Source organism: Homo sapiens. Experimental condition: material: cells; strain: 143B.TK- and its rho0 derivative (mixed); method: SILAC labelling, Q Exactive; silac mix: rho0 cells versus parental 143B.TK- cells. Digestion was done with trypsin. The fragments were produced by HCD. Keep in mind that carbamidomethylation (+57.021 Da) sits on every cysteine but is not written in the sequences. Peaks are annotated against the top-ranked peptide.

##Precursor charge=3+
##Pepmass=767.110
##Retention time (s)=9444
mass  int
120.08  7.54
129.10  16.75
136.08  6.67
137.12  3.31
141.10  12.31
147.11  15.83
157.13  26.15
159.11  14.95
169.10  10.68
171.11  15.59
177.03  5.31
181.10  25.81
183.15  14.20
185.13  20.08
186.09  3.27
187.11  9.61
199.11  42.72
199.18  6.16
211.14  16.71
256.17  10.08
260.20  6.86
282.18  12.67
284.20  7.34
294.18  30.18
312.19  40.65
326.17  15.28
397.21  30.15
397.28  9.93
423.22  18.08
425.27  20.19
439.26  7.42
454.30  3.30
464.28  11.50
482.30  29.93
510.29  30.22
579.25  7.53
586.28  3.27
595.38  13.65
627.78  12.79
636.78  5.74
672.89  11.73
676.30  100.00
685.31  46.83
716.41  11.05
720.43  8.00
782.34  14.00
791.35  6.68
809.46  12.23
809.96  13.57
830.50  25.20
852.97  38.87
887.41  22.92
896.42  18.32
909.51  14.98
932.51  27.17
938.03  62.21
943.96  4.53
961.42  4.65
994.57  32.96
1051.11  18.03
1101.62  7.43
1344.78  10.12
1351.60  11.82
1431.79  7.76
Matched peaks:
y1 147.11
y2 260.20
y8 830.50
y13 1344.78
y13++ 672.89
y14 1431.79
y14++ 716.41
y16++ 809.46
y17++ 852.97
y18++ 909.51
y19++ 938.03
y20++ 994.57
y21++ 1051.11
y22++ 1101.62
b2 199.11
b3 312.19
b4 425.27
b5 482.30
b6 595.38
y1-H2O 129.10
b2-H2O 181.10
b3-H2O 294.18
b5-H2O 464.28
a2 171.11
a3 284.20
a4 397.28
a5 454.30
int. SV-CO 159.11
int. SV-H2O 169.10
int. SV 187.11
y16++ iso1 809.96
Shortlist:
1. PTILGISSVSPSTTKPGTTTIIK	99%
Monoisotopic mass: 2298.3046 Da
Intensity explained: 52%
Organism: Homo sapiens